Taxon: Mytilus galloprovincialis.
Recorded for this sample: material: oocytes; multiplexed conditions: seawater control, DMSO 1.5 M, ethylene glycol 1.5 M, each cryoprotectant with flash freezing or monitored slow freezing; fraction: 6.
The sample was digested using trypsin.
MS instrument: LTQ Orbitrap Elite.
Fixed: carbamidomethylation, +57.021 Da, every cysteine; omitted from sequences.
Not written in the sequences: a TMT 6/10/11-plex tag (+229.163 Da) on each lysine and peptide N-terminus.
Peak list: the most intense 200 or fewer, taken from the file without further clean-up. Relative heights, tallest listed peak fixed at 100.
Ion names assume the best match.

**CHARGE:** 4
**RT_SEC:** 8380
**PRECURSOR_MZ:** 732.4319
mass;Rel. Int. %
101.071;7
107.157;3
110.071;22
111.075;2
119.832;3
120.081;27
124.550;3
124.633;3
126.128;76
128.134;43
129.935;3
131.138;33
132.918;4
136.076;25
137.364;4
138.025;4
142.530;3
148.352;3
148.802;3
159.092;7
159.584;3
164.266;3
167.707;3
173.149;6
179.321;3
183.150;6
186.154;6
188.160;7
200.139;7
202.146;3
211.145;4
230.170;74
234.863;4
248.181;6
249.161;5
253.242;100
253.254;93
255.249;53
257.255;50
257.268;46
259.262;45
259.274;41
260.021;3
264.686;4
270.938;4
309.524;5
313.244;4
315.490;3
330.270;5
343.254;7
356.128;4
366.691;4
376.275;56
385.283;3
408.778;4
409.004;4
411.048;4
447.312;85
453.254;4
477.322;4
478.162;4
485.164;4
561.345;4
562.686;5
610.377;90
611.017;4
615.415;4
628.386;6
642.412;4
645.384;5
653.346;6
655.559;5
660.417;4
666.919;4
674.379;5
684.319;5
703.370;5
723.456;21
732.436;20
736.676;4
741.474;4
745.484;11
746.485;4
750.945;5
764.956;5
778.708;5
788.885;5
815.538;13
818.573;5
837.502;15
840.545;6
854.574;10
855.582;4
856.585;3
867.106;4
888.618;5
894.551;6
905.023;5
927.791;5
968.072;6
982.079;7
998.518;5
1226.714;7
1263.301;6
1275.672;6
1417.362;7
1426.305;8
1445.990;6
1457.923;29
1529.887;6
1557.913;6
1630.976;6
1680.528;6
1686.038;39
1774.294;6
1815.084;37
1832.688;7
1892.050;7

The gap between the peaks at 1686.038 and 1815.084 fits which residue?
A difference of 129.046 is observed; it matches glutamate (E), residue mass 129.043.

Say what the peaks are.
376.28 y1 +K
447.31 y2 +A
610.38 y3 +Y
723.46 y4 +L
837.50 y5 +N
343.25 b1 +I
815.54 b3 +KD
615.42 b5++ +GK
1457.92 b7 +LD
1686.04 b9 +ID
562.69 b9+++
1815.08 b10 +E
732.44 precursor++++
101.07 Q immonium
120.08 F immonium
136.08 Y immonium
230.17 tag ion
126.13 tag reporter
128.13 tag reporter
131.14 tag reporter

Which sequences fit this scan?
IKDGKLDIDEFQNLYAK, 99%

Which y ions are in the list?
y1, y2, y3, y4 and y5.

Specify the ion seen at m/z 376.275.
Assignment for m/z 376.275: y1, i.e. the last residue (K), charge 1+.